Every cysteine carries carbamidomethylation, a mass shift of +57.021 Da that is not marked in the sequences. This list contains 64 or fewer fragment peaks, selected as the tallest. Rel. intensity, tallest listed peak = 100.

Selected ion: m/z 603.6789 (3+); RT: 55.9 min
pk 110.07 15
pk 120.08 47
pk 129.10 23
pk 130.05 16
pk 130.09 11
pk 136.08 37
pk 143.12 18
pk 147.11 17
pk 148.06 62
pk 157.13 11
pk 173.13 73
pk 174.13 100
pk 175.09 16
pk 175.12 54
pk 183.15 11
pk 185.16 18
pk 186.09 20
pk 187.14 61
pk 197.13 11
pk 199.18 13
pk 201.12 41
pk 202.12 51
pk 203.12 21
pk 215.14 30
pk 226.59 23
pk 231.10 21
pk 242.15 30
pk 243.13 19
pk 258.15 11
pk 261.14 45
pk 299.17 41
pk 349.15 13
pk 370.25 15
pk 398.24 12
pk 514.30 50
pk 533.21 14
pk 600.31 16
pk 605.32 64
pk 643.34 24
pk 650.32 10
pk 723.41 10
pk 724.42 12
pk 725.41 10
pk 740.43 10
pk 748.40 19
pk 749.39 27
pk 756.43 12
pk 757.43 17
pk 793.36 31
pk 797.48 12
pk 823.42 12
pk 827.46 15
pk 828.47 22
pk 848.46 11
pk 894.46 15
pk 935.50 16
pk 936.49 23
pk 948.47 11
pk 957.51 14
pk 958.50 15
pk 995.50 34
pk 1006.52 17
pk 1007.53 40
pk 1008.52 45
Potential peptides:
1) QLKQELLEAIEPLER: highly likely
PTMs: none; Calculated mass: 1808.0044 Da; Precursor error: +5.8 ppm; Explained intensity: 13%; Bonds covered: 8 of 14; Precursor neutral mass: 1808.015 Da; Order not shown by the fragments: Q1-L2, Q4-L6, L7-E8, P12-E14
Fragment ions:
175.12 y1
514.30 y4
643.34 y5
756.43 y6
827.46 y7
242.15 b2
370.25 b3
740.43 b6
723.41 b6-NH3

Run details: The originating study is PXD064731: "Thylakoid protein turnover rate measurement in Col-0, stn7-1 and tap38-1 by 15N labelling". Taxon: Arabidopsis thaliana. The sample: strain: Col-0; genotype: wild type; treatment: 15N metabolic labelling. Digestion: trypsin. Spectra were acquired by HCD fragmentation; the instrument was Orbitrap Exploris 240.